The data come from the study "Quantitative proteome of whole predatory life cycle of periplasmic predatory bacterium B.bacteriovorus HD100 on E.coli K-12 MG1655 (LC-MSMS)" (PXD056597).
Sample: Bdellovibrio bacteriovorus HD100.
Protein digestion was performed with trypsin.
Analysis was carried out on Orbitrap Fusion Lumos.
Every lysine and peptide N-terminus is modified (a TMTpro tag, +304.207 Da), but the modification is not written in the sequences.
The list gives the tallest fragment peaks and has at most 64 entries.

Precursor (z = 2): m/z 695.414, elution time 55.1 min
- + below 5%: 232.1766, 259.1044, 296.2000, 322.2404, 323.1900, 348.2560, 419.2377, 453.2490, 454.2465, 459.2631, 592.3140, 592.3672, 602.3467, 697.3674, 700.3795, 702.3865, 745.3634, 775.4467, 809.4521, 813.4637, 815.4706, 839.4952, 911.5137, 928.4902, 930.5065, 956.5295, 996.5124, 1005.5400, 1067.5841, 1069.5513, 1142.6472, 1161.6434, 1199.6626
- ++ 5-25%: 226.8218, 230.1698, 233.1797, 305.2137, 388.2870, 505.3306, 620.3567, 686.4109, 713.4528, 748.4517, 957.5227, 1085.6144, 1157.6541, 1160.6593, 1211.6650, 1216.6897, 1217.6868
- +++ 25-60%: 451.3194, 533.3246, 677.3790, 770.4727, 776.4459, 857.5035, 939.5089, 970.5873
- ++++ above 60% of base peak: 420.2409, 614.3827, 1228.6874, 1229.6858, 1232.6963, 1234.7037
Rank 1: DISGVYK
Est. probability: 99%
PTMs: only the fixed ones | Formula: C51[13C]14H106N10[15N]4O18 | Matched intensity: 49% | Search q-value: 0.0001 | Protein match: Lipid/polyisoprenoid-binding YceI-like domain-containing protein (Bd2527, Q6MK83) | Taxon: Bdellovibrio bacteriovorus | Observed mass: 1388.813 Da
Peak identities: 305.2137 = intact tag | 420.2409 = b1 | 451.3194 = y1 | 505.3306 = a2 | 533.3246 = b2 | 592.3672 = a3 | 602.3467 = b3-H2O | 614.3827 = y2 | 620.3567 = b3 | 677.3790 = b4 | 686.4109 = precursor-H2O²⁺ | 713.4528 = y3 | 748.4517 = a5 | 770.4727 = y4 | 776.4459 = b5 | 839.4952 = y5-H2O | 857.5035 = y5 | 911.5137 = a6 | 939.5089 = b6 | 970.5873 = y6